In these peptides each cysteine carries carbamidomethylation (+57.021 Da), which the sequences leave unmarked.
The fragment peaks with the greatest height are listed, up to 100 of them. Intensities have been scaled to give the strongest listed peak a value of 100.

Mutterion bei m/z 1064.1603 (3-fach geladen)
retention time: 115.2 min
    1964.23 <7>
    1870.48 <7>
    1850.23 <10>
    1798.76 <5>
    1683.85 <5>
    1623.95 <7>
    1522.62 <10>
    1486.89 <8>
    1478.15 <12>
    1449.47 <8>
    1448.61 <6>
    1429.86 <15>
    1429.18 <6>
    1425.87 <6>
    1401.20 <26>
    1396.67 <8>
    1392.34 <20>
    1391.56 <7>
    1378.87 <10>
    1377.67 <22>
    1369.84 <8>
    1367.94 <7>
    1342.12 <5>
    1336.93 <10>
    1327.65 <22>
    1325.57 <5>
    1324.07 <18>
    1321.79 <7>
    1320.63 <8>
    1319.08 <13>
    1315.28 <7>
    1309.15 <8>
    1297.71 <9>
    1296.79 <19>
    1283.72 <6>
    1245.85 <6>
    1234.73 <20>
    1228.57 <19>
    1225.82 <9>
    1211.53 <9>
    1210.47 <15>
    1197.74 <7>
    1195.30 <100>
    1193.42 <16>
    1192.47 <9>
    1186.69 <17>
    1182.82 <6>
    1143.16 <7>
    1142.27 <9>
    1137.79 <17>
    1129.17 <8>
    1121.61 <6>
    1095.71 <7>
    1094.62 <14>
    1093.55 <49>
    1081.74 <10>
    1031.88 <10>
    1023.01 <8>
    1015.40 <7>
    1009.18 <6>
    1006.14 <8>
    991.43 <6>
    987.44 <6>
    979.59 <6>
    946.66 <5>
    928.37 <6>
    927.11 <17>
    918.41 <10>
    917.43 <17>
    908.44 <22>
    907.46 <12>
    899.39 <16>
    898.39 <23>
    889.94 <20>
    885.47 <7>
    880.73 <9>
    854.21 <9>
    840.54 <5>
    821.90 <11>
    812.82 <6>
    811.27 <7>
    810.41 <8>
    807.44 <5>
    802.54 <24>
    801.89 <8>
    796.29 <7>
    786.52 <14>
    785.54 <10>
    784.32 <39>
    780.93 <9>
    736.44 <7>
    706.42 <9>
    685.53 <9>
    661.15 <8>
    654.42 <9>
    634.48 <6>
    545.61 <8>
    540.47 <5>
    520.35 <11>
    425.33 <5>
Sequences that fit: {"VTDSAAGTVDPTILDNATAGQVGQTTWEGDAE": 0.90}
PTMs: none
Theoretical neutral mass: 3189.4586 Da
Mass error: +0.2 ppm
Intensity explained: 38%
Backbone bonds with an ion: 13 of 31
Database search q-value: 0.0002
Observed mass: 3189.459 Da
Peak identities:
ion	m/z
y5	520.35
y6	706.42
y7	807.44
y8	908.44
y10	1093.55
y12	1320.63
y13	1377.67
y14	1448.61
y23(2+)	1195.30
b9	802.54
b10	917.43
b13	1228.57
b17(2+)	821.90
b19(2+)	907.46
b24(2+)	1142.27
b31(2+)	1522.62
y16-H2O(2+)	801.89
b9-H2O	784.32
b17-H2O	1623.95
b20-H2O(2+)	927.11
y11 or b25(2+)	1192.47
b10+i	918.41
y10+i	1094.62
y12+i	1321.79

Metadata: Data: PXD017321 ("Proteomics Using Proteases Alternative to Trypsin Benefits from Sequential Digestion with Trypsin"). Derived from Schizosaccharomyces pombe OY26. Sample details: strain: oy26; material: whole cell lysate; extract: in-gel digest with GluC. Proteins were subjected to digestion with Glu-C. The measurements used LTQ Orbitrap Elite as the mass spectrometer and CID for fragmentation. Fragment masses are of low resolution, good to about 0.5 m/z.